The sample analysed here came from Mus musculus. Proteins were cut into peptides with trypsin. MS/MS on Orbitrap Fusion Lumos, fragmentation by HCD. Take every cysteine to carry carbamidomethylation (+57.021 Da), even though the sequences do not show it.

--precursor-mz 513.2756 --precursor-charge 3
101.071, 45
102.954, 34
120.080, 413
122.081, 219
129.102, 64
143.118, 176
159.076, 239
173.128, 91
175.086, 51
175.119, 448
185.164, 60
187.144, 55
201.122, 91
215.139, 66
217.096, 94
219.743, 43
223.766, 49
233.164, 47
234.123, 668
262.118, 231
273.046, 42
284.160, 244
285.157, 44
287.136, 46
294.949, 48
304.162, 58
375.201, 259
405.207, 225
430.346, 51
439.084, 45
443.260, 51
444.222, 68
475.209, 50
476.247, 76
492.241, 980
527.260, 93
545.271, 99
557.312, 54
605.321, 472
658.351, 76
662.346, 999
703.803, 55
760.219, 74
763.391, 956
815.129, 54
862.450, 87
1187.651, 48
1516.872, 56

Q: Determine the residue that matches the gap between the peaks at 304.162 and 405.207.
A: Peak-to-peak difference 101.045; matches threonine (T), residue mass 101.048.

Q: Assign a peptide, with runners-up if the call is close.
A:
  NFLTSLVTGLSTER (confident, 99%)

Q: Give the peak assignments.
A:
m/z 120.080: Imm-F
m/z 159.076: int. TG
m/z 173.128: int. SL-CO
m/z 175.119: y1
m/z 187.144: int. LT-CO
m/z 201.122: int. SL
m/z 215.139: int. LT
m/z 234.123: a2
m/z 262.118: b2
m/z 287.136: y2-NH3
m/z 304.162: y2
m/z 375.201: b3
m/z 405.207: y3
m/z 475.209: y4-NH3
m/z 476.247: b4
m/z 492.241: y4
m/z 545.271: b5-H2O
m/z 605.321: y5
m/z 658.351: b6-H2O
m/z 662.346: y6
m/z 763.391: y7
m/z 862.450: y8

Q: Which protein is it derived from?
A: E3 ubiquitin-protein ligase listerin (Ltn1, Q6A009), residues 384 to 397.

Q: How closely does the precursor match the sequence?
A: Calculation gives m/z 513.2789, hence an error of -6.4 ppm.